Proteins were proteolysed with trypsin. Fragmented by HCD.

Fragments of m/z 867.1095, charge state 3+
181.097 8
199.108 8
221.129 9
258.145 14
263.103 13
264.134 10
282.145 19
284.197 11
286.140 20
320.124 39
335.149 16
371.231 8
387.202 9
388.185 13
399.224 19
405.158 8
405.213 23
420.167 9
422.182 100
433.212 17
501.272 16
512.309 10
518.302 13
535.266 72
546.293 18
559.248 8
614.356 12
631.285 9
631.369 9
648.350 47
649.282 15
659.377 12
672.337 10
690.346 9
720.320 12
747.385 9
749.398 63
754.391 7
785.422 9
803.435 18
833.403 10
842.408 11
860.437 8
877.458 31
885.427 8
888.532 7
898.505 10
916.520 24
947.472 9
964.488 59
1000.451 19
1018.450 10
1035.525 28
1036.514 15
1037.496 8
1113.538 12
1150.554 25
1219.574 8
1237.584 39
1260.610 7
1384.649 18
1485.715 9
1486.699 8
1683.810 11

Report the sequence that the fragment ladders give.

The precursor at m/z 867.1095 with charge 3+ has a neutral mass of 2598.307 Da.

y series, C-terminal residue first, counted from water plus a proton (19.018):
y2 335.149: +316.131 = a gap that fits C(+57.02) + R (order open)
y3 422.182: +87.033 = S
y4 535.266: +113.084 = L/I
y5 648.350: +113.084 = L/I
y6 749.398: +101.048 = T
y7 877.458: +128.060 = Q
y8 964.488: +87.030 = S
y9 1035.525: +71.037 = A
y10 1150.554: +115.029 = D
y11 1237.584: +87.030 = S
y12 1384.649: +147.065 = F
y13 1485.715: +101.066 = T
y15 1683.810: +198.095 = a gap that fits P + T (order open)
MH+ - last y ion: 915.50 = a stretch that the mass alone does not identify

b ions, from the N-terminus, starting at a proton (1.007):
b2 263.103: +262.096 = a gap that fits D + F, or M + M (order open)
b3 320.124: +57.021 = G
b4 433.212: +113.088 = L/I
b5 546.293: +113.081 = L/I
b6 659.377: +113.084 = L/I
b8 803.435: +144.058 = a gap that fits G + S (order open)
b9 916.520: +113.085 = L/I

Reading, N- to C-terminus: {262.096}GLLL{144.058}L{198.095}TFSDASQTLLS{316.131} (unresolved stretches are given as masses). L is written for L/I.

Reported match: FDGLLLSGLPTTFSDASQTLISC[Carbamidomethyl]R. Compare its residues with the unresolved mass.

Gap 262.096 -> FD (262.095)
Gap 144.058 -> SG (144.053)
Gap 198.095 -> PT (198.100)
Gap 316.131 -> C[Carbamidomethyl]R (316.132)
The peptide's calculated mass is 2598.300 Da.

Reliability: 0.99
Peaks accounted for: 181.097: PT-H2O internal, 199.108: PT internal, 258.145: LSG internal, 263.103: b2+, 284.197: GLL internal, 286.140: DGL internal, 320.124: b3+, 335.149: y2+, 371.231: LLSG internal, 388.185: ASQT internal, 399.224: DGLL internal, 405.158: y3-NH3+, 405.213: a4+, 422.182: y3+, 433.212: b4+, 535.266: y4+, 546.293: b5+, 648.350: y5+, 649.282: PTTFSD internal, 659.377: b6+, 749.398: y6+, 785.422: b8-H2O+, 803.435: b8+, 833.403: y15-H2O++, 842.408: y15++, 860.437: y7-NH3+, 877.458: y7+, 898.505: b9-H2O+, 916.520: b9+, 964.488: y8+, 1035.525: y9+, 1150.554: y10+, 1219.574: y11-H2O+, 1237.584: y11+, 1384.649: y12+, 1485.715: y13+, 1683.810: y15+